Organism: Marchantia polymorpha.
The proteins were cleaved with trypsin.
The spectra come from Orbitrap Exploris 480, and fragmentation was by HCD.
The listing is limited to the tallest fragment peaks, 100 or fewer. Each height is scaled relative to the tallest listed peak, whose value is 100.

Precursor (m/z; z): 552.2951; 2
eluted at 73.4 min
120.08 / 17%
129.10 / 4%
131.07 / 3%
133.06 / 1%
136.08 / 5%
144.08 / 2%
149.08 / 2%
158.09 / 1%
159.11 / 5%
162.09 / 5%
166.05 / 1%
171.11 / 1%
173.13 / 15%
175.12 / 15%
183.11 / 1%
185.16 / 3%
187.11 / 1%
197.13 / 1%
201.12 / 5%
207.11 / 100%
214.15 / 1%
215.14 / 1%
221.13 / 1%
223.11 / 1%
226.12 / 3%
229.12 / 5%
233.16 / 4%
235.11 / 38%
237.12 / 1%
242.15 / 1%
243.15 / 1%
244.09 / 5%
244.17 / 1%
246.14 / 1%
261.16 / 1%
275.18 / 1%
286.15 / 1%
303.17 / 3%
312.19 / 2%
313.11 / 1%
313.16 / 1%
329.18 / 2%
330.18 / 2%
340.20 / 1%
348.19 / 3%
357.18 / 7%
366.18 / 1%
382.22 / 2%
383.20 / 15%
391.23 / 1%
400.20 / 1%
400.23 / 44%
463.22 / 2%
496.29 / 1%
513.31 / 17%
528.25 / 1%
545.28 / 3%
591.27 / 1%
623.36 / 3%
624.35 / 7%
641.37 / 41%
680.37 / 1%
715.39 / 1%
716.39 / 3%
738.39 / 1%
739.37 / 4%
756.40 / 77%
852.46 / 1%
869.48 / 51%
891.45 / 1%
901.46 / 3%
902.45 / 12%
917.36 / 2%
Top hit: SFIDQLPQR (99%)
Formula: C49H78N14O15 | Mass error: -1.3 ppm | Bonds covered: 7 of 8 | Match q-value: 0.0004 | Neutral mass: 1102.576 Da
Peak identities:
120.08 F immonium
158.09 y1-NH3
175.12 y1
201.12 internal-ID-CO
207.11 a2
214.15 internal-QL-CO
226.12 internal-PQ
229.12 internal-ID
233.16 internal-FI-CO
235.11 b2
242.15 internal-QL
244.09 internal-DQ
261.16 internal-FI
286.15 y2-NH3
303.17 y2
330.18 b3-H2O
348.19 b3
357.18 internal-IDQ
382.22 y3-H2O
383.20 y3-NH3
400.23 y3
463.22 b4
496.29 y4-NH3
513.31 y4
591.27 b5
624.35 y5-NH3
641.37 y5
738.39 y6-H2O
739.37 y6-NH3
756.40 y6
852.46 y7-NH3
869.48 y7